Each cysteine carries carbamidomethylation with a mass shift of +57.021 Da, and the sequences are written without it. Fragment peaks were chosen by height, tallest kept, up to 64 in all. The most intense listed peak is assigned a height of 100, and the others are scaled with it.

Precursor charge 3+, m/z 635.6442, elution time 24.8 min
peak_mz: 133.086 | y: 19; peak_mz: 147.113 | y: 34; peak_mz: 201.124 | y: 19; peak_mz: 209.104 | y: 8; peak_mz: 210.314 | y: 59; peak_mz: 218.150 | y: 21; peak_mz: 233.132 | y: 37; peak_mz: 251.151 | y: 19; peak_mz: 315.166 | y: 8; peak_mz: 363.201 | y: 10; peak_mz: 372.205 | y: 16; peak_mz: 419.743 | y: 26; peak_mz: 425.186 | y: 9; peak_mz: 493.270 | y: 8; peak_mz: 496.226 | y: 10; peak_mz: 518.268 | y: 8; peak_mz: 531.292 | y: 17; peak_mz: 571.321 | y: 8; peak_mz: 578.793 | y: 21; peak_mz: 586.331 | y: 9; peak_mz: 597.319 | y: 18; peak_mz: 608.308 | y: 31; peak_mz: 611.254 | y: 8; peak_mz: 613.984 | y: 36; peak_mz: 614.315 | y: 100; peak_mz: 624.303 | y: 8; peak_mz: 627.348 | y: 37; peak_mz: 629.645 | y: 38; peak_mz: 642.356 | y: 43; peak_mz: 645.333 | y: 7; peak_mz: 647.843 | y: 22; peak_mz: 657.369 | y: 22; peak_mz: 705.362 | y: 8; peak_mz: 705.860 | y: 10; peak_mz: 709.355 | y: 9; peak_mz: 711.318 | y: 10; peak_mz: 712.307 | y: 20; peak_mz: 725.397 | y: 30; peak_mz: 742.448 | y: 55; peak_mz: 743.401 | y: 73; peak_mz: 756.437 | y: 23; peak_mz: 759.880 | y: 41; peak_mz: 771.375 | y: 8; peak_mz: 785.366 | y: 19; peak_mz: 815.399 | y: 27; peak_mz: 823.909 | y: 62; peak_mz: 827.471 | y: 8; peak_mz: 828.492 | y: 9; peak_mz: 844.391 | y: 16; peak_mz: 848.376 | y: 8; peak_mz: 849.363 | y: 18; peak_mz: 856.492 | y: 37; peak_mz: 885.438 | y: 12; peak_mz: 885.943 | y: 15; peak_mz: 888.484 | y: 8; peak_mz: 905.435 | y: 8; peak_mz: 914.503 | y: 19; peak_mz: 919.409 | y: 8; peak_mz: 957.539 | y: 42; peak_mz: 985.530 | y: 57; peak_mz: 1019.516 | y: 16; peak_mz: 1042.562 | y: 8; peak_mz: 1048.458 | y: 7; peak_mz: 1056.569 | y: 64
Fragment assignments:
* 147.113 = y1 +K
* 218.150 = y2 +A
* 496.226 = y4 +MM[+15.9949]
* 611.254 = y5 +N[+0.9840]
* 712.307 = y6 +T
* 849.363 = y7 +H
* 425.186 = y7++
* 571.321 = b5
* 642.356 = b6 +A
* 743.401 = b7 +T
* 372.205 = b7++
* 856.492 = b8 +I
* 985.530 = b9 +E
* 493.270 = b9++
* 1056.569 = b10 +A
* 597.319 = b11++ +H
* 647.843 = b12++ +T
* 705.362 = b13++ +N[+0.9840]
* 844.391 = b15++ +MM[+15.9949]
* 201.124 = y2-NH3
* 785.366 = y7-CH4SO
* 725.397 = b7-H2O
* 363.201 = b7-H2O++
* 419.743 = b8-H2O++
* 828.492 = a8
* 957.539 = a9
* 614.315 = p-CH4SO+++
* 629.645 = p-H2O+++
* 209.104 = internal AH
* 705.860 = b13++ 13C
Proposed peptide: RALETATIEAHTN[+0.9840]MM[+15.9949]AK
Est. probability: 0.60
Lower-ranked matches: RALETATIEAHTN[+0.9840]M[+15.9949]MAK - 0.40
Protein match: ABC transporter substrate-binding protein (H16_A3688, Q0K5H6)
Protein positions: 280-296
Organism: Cupriavidus necator
Precursor neutral mass: 1903.911 Da

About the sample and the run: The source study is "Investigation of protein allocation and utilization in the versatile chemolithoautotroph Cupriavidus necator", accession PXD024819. Species sampled: Cupriavidus necator H16. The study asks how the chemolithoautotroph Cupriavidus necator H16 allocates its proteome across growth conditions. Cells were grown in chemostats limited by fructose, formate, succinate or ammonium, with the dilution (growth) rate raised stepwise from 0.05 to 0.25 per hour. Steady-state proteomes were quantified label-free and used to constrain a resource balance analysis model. The proteins had been digested by trypsin. Precursors were fragmented using HCD; instrument: Q Exactive HF.